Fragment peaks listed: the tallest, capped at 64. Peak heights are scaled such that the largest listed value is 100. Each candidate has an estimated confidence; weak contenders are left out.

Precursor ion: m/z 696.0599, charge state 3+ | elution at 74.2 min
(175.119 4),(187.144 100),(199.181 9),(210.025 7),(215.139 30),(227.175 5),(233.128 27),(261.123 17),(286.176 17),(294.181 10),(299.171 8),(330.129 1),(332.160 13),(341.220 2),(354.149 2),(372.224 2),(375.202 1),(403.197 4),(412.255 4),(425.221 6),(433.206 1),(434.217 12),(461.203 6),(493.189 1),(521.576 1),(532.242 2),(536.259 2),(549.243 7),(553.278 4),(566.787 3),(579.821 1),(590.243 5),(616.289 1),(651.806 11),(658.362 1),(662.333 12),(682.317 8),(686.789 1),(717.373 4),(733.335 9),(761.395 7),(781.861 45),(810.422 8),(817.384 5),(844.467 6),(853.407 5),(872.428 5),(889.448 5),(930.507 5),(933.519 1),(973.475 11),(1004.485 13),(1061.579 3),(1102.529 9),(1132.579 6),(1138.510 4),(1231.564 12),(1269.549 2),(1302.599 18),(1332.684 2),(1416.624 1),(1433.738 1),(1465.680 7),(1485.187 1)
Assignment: ILNALKTSIKDQVIDMQR 99%
Mods: none | Share of listed intensity explained: 20% | Bond coverage: 14 of 17 | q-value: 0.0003 | Source protein: Fibrinogen alpha chain (LOC106578169, A0A1S3N9Y0) | Observed mass: 2085.158 Da | Order not shown by the fragments: L5-K6, S8-I9, M16-Q17
Ions assigned: 175.119 -> y1, 434.217 -> y3, 549.243 -> y4, 662.333 -> y5, 761.395 -> y6, 889.448 -> y7, 1004.485 -> y8, 1132.579 -> y9, 566.787 -> y9++, 1332.684 -> y11, 1433.738 -> y12, 717.373 -> y12++, 930.507 -> y16++, 658.362 -> y17+++, 227.175 -> b2, 341.220 -> b3, 412.255 -> b4, 872.428 -> y7-NH3, 199.181 -> a2

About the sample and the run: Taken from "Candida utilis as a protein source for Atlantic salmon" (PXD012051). The sample derives from Salmo salar. Experimental condition: material: blood plasma. Protease: trypsin. Measurements were performed with Q Exactive as the instrument.